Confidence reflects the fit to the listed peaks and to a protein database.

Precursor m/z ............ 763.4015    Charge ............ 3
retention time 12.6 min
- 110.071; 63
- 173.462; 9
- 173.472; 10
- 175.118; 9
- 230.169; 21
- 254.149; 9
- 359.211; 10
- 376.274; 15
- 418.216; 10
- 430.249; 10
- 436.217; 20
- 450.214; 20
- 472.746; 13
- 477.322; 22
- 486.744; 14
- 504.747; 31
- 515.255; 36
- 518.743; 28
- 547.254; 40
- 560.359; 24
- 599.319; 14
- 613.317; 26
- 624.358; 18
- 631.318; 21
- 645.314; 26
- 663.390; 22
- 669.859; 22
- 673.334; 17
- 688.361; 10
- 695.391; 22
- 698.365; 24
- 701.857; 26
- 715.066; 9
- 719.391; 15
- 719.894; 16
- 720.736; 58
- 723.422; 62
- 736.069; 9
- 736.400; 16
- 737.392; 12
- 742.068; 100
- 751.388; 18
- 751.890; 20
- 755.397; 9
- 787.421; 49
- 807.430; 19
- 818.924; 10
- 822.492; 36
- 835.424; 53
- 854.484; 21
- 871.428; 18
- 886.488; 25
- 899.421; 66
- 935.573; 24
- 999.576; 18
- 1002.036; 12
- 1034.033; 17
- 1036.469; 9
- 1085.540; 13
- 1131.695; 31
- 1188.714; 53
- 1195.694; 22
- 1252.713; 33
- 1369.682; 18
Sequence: [TMT6plex]-EAM[Oxidation]GGAHHGPVLVYM[Oxidation]TK[TMT6plex]
Estimated probability: 0.99
Modifications: a TMT 6/10/11-plex tag on the N-terminus, oxidation on M3, oxidation on M15 and a TMT 6/10/11-plex tag on K17
Formula: C95[13C]8H164N24[15N]2O28S2
Calculated mass: 2287.1859 Da
Backbone bonds with an ion: 11 of 16
Protein: lytic cellulose monooxygenase (C4-dehydrogenating) (CTHT_0022130, G0S408)
Protein positions: 92-108
Species: Chaetomium thermophilum
Ions assigned: p-CH4SO+++ = 742.068, b7 = 899.421, imm(H) = 110.071, y4-CH4SO = 723.422, y9-CH4SO = 1188.714, b7-CH4SO = 835.424, y4 = 787.421, b9++ = 547.254, y5-CH4SO = 822.492, y9 = 1252.713, y8-CH4SO = 1131.695, b8++ = 518.743, b12++ = 701.857, b11++ = 645.314, y5 = 886.488, y3-CH4SO = 560.359, y6-CH4SO = 935.573, b6-CH4SO = 698.365, y10-CH4SO++ = 663.390, y8 = 1195.694, y10++ = 695.391, y2 = 477.322, intact tag = 230.169, b7++ = 450.214, b13++ 13C = 751.890, a7 = 871.428, b13++ = 751.388, y6 = 999.576, y3 = 624.358, y1 = 376.274, b1 = 359.211, b2 = 430.249, int. GPV = 254.149

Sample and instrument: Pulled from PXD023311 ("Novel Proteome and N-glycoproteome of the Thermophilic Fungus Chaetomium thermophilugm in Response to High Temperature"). Sample origin: Thermochaetoides thermophila. Sample conditions: strain: CGMCC 3.17990; material: mycelium; medium: CCM medium; time: 3 days growth; temperature: 30, 50 and 55 °C mixed in one TMT set; fraction: 5. enzyme=trypsin. The mass spectrometer used was Q Exactive Plus, with HCD as the fragmentation method.